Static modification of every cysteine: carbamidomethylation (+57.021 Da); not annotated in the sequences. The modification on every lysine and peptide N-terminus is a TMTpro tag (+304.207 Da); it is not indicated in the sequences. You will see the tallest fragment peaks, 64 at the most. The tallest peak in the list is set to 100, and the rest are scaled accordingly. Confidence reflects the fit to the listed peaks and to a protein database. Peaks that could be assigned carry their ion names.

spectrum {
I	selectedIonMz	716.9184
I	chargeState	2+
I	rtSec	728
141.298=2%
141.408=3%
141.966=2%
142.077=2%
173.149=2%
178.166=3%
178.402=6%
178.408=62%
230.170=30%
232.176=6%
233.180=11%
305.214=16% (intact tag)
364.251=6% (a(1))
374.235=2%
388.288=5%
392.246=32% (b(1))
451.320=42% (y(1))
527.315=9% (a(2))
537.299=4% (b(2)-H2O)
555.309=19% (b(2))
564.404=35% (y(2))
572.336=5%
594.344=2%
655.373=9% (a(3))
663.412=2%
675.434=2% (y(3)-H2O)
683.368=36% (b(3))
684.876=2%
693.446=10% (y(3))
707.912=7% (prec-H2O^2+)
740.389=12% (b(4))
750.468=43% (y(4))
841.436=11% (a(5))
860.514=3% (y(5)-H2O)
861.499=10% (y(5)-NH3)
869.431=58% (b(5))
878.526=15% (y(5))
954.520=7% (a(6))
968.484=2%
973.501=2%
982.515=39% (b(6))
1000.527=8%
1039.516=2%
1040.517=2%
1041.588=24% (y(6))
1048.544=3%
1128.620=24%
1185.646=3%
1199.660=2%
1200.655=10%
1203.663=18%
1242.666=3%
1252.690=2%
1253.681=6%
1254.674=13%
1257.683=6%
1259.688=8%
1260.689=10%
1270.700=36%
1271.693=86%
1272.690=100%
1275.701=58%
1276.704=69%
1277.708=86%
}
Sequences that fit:
  SYQGELK (confidence 99%)
Elemental formula: C52[13C]14H107N11[15N]4O19
Calculated mass: 1431.8219 Da
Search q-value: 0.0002
Protein's organism: Homo sapiens
Observed mass: 1431.822 Da
Residues the ladder does not order: none

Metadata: Organism(s): Homo sapiens. The proteins had been digested by trypsin. The spectra come from Orbitrap Fusion Lumos, and fragmentation was by HCD.